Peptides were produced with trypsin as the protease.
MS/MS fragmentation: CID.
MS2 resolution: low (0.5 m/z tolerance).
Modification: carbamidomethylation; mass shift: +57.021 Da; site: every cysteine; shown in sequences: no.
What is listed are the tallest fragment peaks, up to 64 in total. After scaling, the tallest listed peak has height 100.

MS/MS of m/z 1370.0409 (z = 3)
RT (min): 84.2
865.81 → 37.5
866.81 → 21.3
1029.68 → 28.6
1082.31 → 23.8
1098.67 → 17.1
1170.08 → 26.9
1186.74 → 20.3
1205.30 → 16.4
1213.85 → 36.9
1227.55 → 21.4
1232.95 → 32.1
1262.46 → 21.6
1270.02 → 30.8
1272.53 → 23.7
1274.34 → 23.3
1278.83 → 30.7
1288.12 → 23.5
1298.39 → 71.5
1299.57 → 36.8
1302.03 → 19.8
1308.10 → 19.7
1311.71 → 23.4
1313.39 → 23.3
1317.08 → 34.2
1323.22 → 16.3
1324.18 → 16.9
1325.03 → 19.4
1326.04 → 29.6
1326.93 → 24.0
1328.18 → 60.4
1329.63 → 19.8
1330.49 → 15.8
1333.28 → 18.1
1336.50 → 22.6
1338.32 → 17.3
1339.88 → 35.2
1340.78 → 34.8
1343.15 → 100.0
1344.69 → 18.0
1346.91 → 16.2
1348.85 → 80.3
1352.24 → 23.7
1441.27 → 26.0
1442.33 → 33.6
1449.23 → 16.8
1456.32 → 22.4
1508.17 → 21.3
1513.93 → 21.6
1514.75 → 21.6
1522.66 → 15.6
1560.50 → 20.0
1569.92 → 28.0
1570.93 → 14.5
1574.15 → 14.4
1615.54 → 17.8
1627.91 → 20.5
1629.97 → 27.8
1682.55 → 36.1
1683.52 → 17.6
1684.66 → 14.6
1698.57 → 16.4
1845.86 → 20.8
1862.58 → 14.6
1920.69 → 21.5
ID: HLEGMSDQAIMELNLPTGIPIVYELDQNLKPTKPM(ox)R
Chance of being right: 0.30
Close rivals: HLEGMSDQAIM(ox)ELNLPTGIPIVYELDQNLKPTKPMR [0.20]; HLEGM(ox)SDQAIMELNLPTGIPIVYELDQNLKPTKPMR [0.05]
The site of the modification is ambiguous.
Measured neutral mass: 4107.101 Da
Assigned peaks for the first candidate:
865.81 → 37.5 ?
866.81 → 21.3 ?
1029.68 → 28.6 y17^2
1082.31 → 23.8 b10
1098.67 → 17.1 ?
1170.08 → 26.9 ?
1186.74 → 20.3 ?
1205.30 → 16.4 ?
1213.85 → 36.9 y21^2
1227.55 → 21.4 ?
1232.95 → 32.1 ?
1262.46 → 21.6 b23^2
1270.02 → 30.8 y22^2
1272.53 → 23.7 ?
1274.34 → 23.3 ?
1278.83 → 30.7 ?
1288.12 → 23.5 ?
1298.39 → 71.5 ?
1299.57 → 36.8 ?
1302.03 → 19.8 ?
1308.10 → 19.7 ?
1311.71 → 23.4 ?
1313.39 → 23.3 ?
1317.08 → 34.2 ?
1323.22 → 16.3 ?
1324.18 → 16.9 ?
1325.03 → 19.4 ?
1326.04 → 29.6 ?
1326.93 → 24.0 ?
1328.18 → 60.4 ?
1329.63 → 19.8 ?
1330.49 → 15.8 ?
1333.28 → 18.1 ?
1336.50 → 22.6 ?
1338.32 → 17.3 ?
1339.88 → 35.2 ?
1340.78 → 34.8 ?
1343.15 → 100.0 ?
1344.69 → 18.0 ?
1346.91 → 16.2 ?
1348.85 → 80.3 ?
1352.24 → 23.7 ?
1441.27 → 26.0 ?
1442.33 → 33.6 ?
1449.23 → 16.8 ?
1456.32 → 22.4 ?
1508.17 → 21.3 ?
1513.93 → 21.6 y26^2
1514.75 → 21.6 ?
1522.66 → 15.6 ?
1560.50 → 20.0 ?
1569.92 → 28.0 ?
1570.93 → 14.5 ?
1574.15 → 14.4 ?
1615.54 → 17.8 ?
1627.91 → 20.5 ?
1629.97 → 27.8 ?
1682.55 → 36.1 b30^2
1683.52 → 17.6 ?
1684.66 → 14.6 ?
1698.57 → 16.4 ?
1845.86 → 20.8 b33^2
1862.58 → 14.6 ?
1920.69 → 21.5 ?